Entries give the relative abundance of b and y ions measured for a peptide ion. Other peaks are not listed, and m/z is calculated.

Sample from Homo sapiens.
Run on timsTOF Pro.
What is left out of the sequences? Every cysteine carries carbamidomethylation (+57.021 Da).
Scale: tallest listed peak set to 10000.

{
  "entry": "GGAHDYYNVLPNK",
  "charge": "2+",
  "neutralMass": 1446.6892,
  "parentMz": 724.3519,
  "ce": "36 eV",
  "peaks": [[358.208,10000,"y3"],[438.173,9697,"b5"],[764.300,5605,"b7"],[847.467,8711,"y7"],[878.343,6440,"b8"],[977.411,3789,"b9"],[1090.495,5454,"b10"],[1125.557,5229,"y9"]]
}

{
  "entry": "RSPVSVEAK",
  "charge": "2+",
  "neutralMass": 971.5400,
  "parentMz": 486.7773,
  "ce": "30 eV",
  "peaks": [[218.150,4531,"y2"],[347.193,7266,"y3"],[440.262,6938,"b4"],[527.294,4326,"b5"],[533.293,5264,"y5"],[626.362,10000,"b6"],[729.414,3225,"y7"],[755.405,5103,"b7"],[826.442,3347,"b8"]]
}

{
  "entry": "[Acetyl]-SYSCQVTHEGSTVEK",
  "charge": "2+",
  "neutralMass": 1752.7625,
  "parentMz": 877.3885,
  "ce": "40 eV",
  "peaks": [[276.155,10000,"y2"],[293.113,7886,"b2"],[476.271,4719,"y4"],[540.176,5142,"b4"],[563.304,6270,"y5"],[620.325,5635,"y6"],[668.234,7393,"b5"],[749.368,1409,"y7"],[767.303,1409,"b6"],[868.351,4719,"b7"],[886.427,3098,"y8"],[987.474,1267,"y9"],[1005.409,5068,"b8"],[1086.543,1620,"y10"],[1134.452,6270,"b9"],[1374.632,6899,"y12"]]
}

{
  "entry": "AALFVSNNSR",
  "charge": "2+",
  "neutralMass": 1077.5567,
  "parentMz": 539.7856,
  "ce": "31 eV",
  "peaks": [[256.166,6064,"b3"],[490.237,9673,"y4"],[577.269,7378,"y5"],[676.337,9453,"y6"],[823.406,10000,"y7"],[936.490,2076,"y8"],[1007.527,6665,"y9"]]
}

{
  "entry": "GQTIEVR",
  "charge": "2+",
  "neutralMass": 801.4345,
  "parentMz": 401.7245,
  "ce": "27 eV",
  "peaks": [[274.187,10000,"y2"],[287.135,8794,"b3"],[403.230,8149,"y3"],[516.314,8706,"y4"],[617.362,9165,"y5"]]
}

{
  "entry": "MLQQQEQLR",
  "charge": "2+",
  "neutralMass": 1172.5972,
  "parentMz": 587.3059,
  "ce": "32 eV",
  "peaks": [[288.203,6841,"y2"],[545.304,9121,"y4"],[673.363,10000,"y5"],[801.421,8423,"y6"],[929.480,2720,"y7"],[1042.564,5176,"y8"]]
}

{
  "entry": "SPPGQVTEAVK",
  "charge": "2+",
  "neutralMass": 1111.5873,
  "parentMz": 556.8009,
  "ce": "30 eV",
  "peaks": [[246.181,1960,"y2"],[339.166,1261,"b4"],[446.261,2173,"y4"],[547.309,1444,"y5"],[566.293,1565,"b6"],[646.377,3374,"y6"],[667.341,1307,"b7"],[774.436,1534,"y7"],[831.457,1899,"y8"],[867.421,2250,"b9"],[928.510,10000,"y9"],[966.489,1185,"b10"],[1025.563,365,"y10"]]
}

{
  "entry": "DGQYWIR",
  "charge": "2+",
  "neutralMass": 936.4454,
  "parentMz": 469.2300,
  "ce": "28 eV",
  "peaks": [[301.114,6436,"b3"],[474.282,10000,"y3"],[637.346,5273,"y4"],[650.257,5117,"b5"],[765.404,7285,"y5"]]
}

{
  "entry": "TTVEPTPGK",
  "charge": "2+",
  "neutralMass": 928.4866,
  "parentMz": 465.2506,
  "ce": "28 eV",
  "peaks": [[301.187,9595,"y3"],[302.171,726,"b3"],[402.235,8306,"y4"],[499.287,10000,"y5"],[628.330,4517,"y6"],[629.314,5566,"b6"],[727.398,5322,"y7"],[828.446,2822,"y8"]]
}

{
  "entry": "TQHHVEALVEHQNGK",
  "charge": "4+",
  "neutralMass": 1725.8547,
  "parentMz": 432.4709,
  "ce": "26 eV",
  "peaks": [[204.134,5088,"y2"],[318.177,5713,"y3"],[402.193,5542,"b7^2"],[446.236,4570,"y4"],[458.735,10000,"b8^2"],[504.231,5942,"b4"],[562.788,8916,"y10^2"],[583.295,4570,"y5"],[603.300,4744,"b5"],[612.323,4114,"y11^2"],[712.337,6514,"y6"],[732.342,2571,"b6"],[803.379,2285,"b7"],[811.406,3315,"y7"],[916.464,5088,"b8"],[924.490,1028,"y8"]]
}

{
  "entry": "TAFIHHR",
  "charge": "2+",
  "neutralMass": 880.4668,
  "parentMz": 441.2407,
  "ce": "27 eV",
  "peaks": [[312.178,3992,"y2"],[320.160,3381,"b3"],[449.237,6714,"y3"],[562.321,3662,"y4"],[570.303,4553,"b5"],[709.389,10000,"y5"],[780.426,469,"y6"]]
}

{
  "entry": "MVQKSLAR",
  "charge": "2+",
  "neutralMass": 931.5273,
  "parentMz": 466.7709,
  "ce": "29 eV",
  "peaks": [[446.272,3013,"y4"],[574.302,3105,"b5"],[574.367,3152,"y5"],[687.386,4565,"b6"],[702.426,6074,"y6"],[801.494,10000,"y7"]]
}

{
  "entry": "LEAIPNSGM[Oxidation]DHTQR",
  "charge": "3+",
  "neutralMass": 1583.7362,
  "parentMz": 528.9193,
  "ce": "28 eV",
  "peaks": [[243.134,1731,"b2"],[303.178,1978,"y2"],[314.171,2776,"b3"],[404.225,3076,"y3"],[474.204,2390,"y8^2"],[531.225,3242,"y9^2"],[541.284,3708,"y4"],[579.751,10000,"y10^2"],[636.294,2966,"y11^2"],[656.311,1676,"y5"],[671.812,2362,"y12^2"],[803.346,1648,"y6"],[860.368,1456,"y7"],[947.400,687,"y8"],[1061.443,1373,"y9"],[1158.496,1154,"y10"]]
}

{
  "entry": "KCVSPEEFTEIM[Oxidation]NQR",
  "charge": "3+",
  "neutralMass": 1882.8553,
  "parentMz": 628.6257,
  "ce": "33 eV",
  "peaks": [[303.178,4968,"y2"],[388.201,5786,"b3"],[417.220,4529,"y3"],[454.219,5913,"y7^2"],[475.233,4968,"b4"],[564.256,4214,"y4"],[677.340,6226,"y5"],[701.329,2830,"b6"],[734.328,4026,"b12^2"],[791.350,5659,"b13^2"],[806.383,5723,"y6"],[830.371,10000,"b7"],[907.430,5474,"y7"],[977.440,3145,"b8"],[1054.499,4402,"y8"],[1320.614,3081,"b11"]]
}